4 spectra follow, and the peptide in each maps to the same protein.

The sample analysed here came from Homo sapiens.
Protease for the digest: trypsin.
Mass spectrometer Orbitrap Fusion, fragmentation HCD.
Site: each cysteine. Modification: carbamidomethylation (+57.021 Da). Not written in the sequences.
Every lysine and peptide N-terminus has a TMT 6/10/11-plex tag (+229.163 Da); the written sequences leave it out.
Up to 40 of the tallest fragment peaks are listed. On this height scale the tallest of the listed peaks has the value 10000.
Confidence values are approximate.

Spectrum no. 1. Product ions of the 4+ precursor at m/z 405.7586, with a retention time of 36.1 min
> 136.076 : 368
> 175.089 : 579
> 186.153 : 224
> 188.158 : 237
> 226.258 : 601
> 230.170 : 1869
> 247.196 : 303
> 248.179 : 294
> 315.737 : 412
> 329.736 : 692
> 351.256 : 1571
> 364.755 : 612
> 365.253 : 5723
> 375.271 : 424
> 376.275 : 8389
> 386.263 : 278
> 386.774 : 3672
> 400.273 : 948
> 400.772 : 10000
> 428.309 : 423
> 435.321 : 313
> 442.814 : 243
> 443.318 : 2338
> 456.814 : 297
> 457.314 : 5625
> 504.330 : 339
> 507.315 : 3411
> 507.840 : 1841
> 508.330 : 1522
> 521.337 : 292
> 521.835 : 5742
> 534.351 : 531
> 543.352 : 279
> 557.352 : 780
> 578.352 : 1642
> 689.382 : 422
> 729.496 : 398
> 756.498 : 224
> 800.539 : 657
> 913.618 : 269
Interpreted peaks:
m/z 376.275: y1+
m/z 507.315: y2+
m/z 578.352: y3+
m/z 329.736: b2++
m/z 729.496: b3+
m/z 365.253: b3++
m/z 800.539: b4+
m/z 400.772: b4++
m/z 913.618: b5+
m/z 457.314: b5++
m/z 521.835: b6++
m/z 557.352: b7++
m/z 689.382: y4-H2O+
m/z 230.170: intact tag
Proposed peptide: KAAALEAMK
Probability correct: 99%

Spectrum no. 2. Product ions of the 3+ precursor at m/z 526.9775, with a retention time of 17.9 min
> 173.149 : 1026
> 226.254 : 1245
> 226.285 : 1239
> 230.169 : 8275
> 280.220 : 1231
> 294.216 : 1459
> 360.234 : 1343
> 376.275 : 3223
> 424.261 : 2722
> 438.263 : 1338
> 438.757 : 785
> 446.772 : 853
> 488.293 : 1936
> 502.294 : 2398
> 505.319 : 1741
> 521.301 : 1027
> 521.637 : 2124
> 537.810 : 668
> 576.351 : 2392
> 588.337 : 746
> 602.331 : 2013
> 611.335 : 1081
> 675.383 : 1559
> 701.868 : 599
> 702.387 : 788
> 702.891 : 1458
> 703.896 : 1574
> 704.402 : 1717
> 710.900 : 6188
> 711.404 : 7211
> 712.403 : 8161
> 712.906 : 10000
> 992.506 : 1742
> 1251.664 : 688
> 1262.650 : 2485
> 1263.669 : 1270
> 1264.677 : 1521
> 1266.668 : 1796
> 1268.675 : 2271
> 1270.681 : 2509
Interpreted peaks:
m/z 376.275: y1+
m/z 505.319: y2+
m/z 576.351: y3+
m/z 704.402: y4+
m/z 992.506: y6+
m/z 294.216: b1++
m/z 438.263: b3++
m/z 502.294: b4++
m/z 537.810: b5++
m/z 602.331: b6++
m/z 488.293: y2-NH3+
m/z 521.301: parent-NH3+++
m/z 230.169: intact tag
Proposed peptide: KCQQAEK
Probability correct: 99%

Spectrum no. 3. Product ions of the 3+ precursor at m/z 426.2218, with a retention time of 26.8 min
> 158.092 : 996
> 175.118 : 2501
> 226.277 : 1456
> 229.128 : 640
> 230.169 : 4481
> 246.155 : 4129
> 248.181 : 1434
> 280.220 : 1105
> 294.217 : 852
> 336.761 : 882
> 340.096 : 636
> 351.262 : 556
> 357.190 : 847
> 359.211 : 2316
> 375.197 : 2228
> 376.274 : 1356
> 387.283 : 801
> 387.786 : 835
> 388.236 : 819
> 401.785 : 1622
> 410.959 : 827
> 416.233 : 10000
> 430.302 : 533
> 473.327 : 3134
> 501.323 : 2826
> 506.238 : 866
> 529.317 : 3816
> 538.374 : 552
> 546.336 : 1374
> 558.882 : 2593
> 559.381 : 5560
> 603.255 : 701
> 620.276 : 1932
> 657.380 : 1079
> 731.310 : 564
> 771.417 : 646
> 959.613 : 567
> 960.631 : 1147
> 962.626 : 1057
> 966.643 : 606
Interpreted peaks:
m/z 175.118: y1+
m/z 246.155: y2+
m/z 375.197: y3+
m/z 506.238: y4+
m/z 620.276: y5+
m/z 359.211: b1+
m/z 416.233: b2+
m/z 529.317: b3+
m/z 657.380: b4+
m/z 771.417: b5+
m/z 158.092: y1-NH3+
m/z 229.128: y2-NH3+
m/z 357.190: y3-H2O+
m/z 603.255: y5-NH3+
m/z 731.310: y6-NH3+
m/z 388.236: a2+
m/z 501.323: a3+
m/z 230.169: intact tag
Proposed peptide: EGLQNMEAR
Probability correct: 99%

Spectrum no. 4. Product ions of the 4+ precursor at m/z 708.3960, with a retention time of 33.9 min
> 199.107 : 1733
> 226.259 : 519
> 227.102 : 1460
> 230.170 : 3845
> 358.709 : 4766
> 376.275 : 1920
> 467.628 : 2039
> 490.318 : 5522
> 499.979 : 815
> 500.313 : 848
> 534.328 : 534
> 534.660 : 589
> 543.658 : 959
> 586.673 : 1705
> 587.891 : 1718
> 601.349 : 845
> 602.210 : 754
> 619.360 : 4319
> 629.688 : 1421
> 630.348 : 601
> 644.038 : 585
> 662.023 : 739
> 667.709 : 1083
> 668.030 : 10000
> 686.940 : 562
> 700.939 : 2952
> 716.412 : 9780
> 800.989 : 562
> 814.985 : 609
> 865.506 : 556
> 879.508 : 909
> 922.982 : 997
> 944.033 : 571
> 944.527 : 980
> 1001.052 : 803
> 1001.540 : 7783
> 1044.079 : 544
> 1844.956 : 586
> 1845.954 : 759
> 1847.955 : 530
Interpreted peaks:
m/z 376.275: y1+
m/z 490.318: y2+
m/z 619.360: y3+
m/z 716.412: y4+
m/z 358.709: y4++
m/z 944.527: y6+
m/z 587.891: b4++
m/z 700.939: b6++
m/z 467.628: b6+++
m/z 499.979: b7+++
m/z 814.985: b8++
m/z 543.658: b8+++
m/z 879.508: b9++
m/z 586.673: b9+++
m/z 944.033: b10++
m/z 629.688: b10+++
m/z 1001.540: b11++
m/z 668.030: b11+++
m/z 601.349: y3-H2O+
m/z 199.107: int PE-CO
m/z 227.102: int PE
m/z 602.210: int PMEED
m/z 230.170: intact tag
m/z 500.313: b7+++ iso1
Proposed peptide: KETKPEPMEEDLPENK
Probability correct: 99%

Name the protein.
Stress-induced-phosphoprotein 1 (STIP1, P31948).

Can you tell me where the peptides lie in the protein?
EGLQNMEAR (110-118), KETKPEPMEEDLPENK (207-222), KCQQAEK (338-344), KAAALEAMK (434-442).

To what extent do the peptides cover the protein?
Of 543 residues, they cover 41 (8%).